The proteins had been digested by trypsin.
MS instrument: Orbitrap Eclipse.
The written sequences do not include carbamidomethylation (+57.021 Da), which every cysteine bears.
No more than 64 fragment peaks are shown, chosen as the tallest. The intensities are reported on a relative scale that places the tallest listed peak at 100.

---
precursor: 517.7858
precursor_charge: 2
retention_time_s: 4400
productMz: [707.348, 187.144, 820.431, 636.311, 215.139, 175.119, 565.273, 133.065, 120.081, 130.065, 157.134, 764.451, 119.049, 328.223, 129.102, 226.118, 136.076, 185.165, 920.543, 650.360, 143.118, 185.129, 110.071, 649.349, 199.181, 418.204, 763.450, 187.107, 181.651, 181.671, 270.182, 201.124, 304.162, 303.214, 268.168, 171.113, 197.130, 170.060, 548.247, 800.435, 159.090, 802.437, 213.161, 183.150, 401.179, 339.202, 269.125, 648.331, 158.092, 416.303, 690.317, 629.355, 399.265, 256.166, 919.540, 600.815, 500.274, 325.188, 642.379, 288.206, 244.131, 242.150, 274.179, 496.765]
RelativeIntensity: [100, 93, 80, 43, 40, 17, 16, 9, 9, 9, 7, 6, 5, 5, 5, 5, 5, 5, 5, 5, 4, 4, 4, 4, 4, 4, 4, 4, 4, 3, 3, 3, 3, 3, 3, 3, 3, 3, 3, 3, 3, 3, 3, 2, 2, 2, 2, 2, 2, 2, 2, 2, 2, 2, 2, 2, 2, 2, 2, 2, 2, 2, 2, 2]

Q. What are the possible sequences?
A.
#1 TLIAAFNER | 99%

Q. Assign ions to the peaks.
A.
y1 175.119
y2 304.162
y3 418.204
y4 565.273
y5 636.311
y6 707.348
y7 820.431
b2 215.139
b3 328.223
b4 399.265
y1-NH3 158.092
y3-NH3 401.179
y4-NH3 548.247
y6-NH3 690.317
b2-H2O 197.130
a2 187.144
int IA-CO 157.134
int IA 185.129
int IAA 256.166
immonium F 120.081